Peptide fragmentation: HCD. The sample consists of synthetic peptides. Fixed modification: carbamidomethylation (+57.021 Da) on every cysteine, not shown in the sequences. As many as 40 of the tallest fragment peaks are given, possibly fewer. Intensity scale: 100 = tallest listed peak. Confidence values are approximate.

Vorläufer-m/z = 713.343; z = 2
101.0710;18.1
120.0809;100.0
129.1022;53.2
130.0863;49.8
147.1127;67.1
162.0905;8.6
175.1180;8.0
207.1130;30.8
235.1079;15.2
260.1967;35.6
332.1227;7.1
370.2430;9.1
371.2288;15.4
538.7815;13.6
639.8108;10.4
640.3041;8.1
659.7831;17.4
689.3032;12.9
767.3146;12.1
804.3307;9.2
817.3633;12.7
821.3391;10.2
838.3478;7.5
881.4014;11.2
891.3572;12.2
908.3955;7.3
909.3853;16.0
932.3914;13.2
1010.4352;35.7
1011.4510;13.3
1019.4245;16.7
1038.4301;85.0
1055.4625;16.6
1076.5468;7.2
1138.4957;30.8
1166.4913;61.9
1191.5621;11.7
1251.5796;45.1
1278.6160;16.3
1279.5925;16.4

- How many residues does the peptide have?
  It has 12 residues.

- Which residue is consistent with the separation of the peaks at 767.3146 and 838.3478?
  The spacing comes out at 71.0332. That corresponds to alanine (A), residue mass 71.0371.

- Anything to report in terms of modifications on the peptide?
  Nope.

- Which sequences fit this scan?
  FSDCTRAAEQLK
Confidence: 99%

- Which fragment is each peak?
  120.0809 imm. F; 1038.4301 b9; 147.1127 y1; 1166.4913 b10; 129.1022 y1-H2O; 130.0863 y1-NH3; 1251.5796 a11; 1010.4352 a9; 260.1967 y2; 1138.4957 a10; 207.1130 a2; 101.0710 imm. Q; 1279.5925 b11; 1278.6160 y11; 909.3853 b8; 371.2288 y3-NH3; 235.1079 b2; 538.7815 y9++; 767.3146 b6; 1191.5621 y10; 639.8108 y11++; 821.3391 b7-NH3; 370.2430 y3-H2O; 838.3478 b7; 1076.5468 y9; 332.1227 b3-H2O

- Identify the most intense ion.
  m/z 120.0809 is imm. F: the immonium ion of phenylalanine.

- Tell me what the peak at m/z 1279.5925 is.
  It is b11 at m/z 1279.5925: the first 11 residues (FSDCTRAAEQL), charge 1+.

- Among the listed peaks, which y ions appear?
  y1, y2, y9, y10 and y11.

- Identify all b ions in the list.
  b2, b6, b7, b8, b9, b10 and b11.